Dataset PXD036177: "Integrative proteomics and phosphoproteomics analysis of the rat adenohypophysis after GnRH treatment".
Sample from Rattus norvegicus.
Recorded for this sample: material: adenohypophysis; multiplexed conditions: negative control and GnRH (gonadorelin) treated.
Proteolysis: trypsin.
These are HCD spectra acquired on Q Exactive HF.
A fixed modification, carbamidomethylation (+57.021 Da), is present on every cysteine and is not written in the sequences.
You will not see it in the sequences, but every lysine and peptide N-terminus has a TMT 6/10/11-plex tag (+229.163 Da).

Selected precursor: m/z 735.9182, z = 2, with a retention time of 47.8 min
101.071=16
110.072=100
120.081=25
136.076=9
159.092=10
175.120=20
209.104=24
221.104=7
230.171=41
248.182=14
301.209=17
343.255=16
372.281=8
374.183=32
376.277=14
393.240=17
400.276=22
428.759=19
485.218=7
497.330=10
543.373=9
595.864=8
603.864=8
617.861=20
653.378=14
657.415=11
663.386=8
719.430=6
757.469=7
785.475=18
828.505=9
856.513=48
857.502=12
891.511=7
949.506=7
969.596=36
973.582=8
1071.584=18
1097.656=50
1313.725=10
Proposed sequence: ISINQALQHAF, probability 0.99
Mass error: +1.7 ppm
Share of listed intensity explained: 63%
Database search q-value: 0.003
Order taken from the database: S2-I3
Ion assignments: 374.183 (y3) | 343.255 (b1) | 543.373 (b3) | 657.415 (b4) | 785.475 (b5) | 856.513 (b6) | 969.596 (b7) | 1097.656 (b8) | 617.861 (b9^2) | 653.378 (b10^2) | 485.218 (y4-NH3) | 209.104 (internal HA) | 101.071 (immonium Q) | 110.072 (immonium H) | 120.081 (immonium F) | 230.171 (intact tag)